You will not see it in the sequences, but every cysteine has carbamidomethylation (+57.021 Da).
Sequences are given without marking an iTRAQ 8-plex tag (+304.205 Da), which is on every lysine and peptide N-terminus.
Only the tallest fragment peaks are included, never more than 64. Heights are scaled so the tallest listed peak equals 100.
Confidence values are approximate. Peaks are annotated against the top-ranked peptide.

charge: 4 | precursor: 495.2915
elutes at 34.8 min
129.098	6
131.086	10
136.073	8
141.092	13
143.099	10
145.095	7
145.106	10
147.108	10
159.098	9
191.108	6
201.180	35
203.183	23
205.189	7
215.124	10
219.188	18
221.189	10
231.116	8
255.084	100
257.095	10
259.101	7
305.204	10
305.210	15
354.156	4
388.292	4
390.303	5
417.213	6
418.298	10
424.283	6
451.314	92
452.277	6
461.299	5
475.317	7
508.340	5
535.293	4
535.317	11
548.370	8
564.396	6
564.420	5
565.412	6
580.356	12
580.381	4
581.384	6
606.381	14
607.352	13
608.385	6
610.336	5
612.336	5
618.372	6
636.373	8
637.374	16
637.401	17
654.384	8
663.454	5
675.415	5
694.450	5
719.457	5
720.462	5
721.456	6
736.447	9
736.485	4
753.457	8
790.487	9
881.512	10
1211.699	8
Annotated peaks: 424.283 -> a1; 451.314 -> y1; 452.277 -> b1; 535.317 -> b2-H2O; 564.396 -> y2; 636.373 -> b3-H2O; 654.384 -> b3; 753.457 -> b4; 881.512 -> b5
Hits:
1) FTTVQFTGEVLK: 0.99
Modified residues: only the fixed ones | Error: -1.4 ppm | Bond coverage: 6 of 11 | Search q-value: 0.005 | Neutral mass: 1977.137 Da | Order not shown by the fragments: F6-V10

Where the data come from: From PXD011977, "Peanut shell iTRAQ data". In terms of species, the sample is from Arachis hypogaea. Conditions of this sample: run type: fraction series; material: shell; extract: high-pH reversed-phase peptide fraction; itraq channels: mixed treatment conditions. The peptides result from digestion with trypsin. Which instrument? TripleTOF 5600.